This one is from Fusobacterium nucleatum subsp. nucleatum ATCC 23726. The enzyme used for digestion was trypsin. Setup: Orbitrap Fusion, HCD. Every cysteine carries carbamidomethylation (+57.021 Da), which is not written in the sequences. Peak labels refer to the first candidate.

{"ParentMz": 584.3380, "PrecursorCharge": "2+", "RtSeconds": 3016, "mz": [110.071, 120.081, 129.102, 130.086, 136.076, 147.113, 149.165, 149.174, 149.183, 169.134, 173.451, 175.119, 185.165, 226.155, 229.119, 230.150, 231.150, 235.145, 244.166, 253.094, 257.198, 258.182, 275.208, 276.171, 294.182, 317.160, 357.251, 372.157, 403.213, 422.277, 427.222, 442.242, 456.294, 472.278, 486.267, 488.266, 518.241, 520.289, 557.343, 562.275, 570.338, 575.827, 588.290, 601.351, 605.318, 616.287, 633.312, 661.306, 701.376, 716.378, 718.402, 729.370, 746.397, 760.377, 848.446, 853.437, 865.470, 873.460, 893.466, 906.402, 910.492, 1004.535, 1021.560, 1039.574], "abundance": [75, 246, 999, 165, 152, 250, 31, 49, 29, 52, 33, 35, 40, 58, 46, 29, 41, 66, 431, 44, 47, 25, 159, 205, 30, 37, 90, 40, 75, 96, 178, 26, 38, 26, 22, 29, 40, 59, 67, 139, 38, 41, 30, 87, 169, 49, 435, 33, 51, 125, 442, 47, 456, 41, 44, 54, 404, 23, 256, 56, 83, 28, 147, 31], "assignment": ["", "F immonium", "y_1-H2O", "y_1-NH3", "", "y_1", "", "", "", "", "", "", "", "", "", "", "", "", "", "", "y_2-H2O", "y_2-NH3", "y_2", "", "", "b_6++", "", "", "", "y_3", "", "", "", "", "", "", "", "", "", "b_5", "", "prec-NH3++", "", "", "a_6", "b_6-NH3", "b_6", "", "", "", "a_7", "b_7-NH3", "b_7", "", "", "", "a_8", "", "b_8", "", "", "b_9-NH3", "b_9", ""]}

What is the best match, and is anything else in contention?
{"RGFSNAIFKK": "99%"}

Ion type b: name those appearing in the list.
b5, b6, b7, b8 and b9.